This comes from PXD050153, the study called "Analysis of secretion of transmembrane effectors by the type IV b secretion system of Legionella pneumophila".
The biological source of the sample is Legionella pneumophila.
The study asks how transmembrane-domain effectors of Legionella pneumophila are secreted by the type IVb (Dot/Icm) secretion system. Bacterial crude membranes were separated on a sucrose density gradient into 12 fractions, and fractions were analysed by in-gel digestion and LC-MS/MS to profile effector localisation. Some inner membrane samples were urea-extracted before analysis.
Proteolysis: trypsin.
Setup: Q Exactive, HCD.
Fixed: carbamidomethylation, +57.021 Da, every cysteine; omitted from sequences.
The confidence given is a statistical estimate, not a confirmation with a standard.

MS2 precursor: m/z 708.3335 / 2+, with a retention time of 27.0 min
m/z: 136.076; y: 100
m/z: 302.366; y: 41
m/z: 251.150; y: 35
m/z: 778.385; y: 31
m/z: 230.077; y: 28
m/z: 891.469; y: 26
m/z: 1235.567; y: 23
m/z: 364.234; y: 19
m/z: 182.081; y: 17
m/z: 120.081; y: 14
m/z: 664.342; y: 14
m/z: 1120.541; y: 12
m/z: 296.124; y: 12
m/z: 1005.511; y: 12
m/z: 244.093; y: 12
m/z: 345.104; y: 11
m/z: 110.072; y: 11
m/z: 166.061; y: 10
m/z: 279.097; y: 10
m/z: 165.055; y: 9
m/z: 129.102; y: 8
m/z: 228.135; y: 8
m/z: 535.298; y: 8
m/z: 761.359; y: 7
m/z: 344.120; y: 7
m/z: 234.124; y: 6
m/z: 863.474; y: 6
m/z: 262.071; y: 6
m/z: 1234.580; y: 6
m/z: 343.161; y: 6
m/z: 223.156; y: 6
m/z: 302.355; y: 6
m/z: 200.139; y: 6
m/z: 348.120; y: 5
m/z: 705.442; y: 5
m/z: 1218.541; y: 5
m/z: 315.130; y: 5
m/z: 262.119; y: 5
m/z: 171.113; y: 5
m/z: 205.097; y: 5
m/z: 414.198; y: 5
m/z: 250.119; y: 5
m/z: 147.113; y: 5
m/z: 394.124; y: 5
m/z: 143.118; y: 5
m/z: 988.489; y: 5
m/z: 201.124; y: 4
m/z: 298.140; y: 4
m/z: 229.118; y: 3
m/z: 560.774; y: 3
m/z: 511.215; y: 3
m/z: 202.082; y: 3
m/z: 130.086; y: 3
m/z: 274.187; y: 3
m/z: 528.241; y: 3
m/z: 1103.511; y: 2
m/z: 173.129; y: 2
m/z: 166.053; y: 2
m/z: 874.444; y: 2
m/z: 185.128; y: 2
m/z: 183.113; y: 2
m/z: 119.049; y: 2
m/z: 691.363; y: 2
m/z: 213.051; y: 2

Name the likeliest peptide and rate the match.
IHIGNENLNDNY [99%]

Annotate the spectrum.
{"182.081": "y1", "296.124": "y2", "251.150": "b2", "364.234": "b3", "535.298": "b5", "664.342": "b6", "778.385": "b7", "891.469": "b8", "1005.511": "b9", "1120.541": "b10", "560.774": "b10++", "1234.580": "b11", "279.097": "y2-NH3", "394.124": "y3-NH3", "761.359": "b7-NH3", "874.444": "b8-NH3", "988.489": "b9-NH3", "1103.511": "b10-NH3", "223.156": "a2", "863.474": "a8", "143.118": "int. IG-CO", "171.113": "int. IG", "200.139": "int. NL-CO", "202.082": "int. ND-CO", "228.135": "int. NL", "230.077": "int. ND", "244.093": "int. NE", "343.161": "int. LND", "344.120": "int. NDN", "414.198": "int. IGNE", "110.072": "Imm-H", "136.076": "Imm-Y"}

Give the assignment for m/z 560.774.
You are looking at b10++ at m/z 560.774, which corresponds to the first 10 residues (IHIGNENLND), charge 2+.

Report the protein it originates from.
AsmA family protein (JBK99_10090, A0AAN5TBB5), residues 80 to 91; the same sequence is also encoded elsewhere (other genes: 2).

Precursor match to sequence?
The calculated m/z comes out at 708.3311, for an error of +3.3 ppm.

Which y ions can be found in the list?
y1 and y2.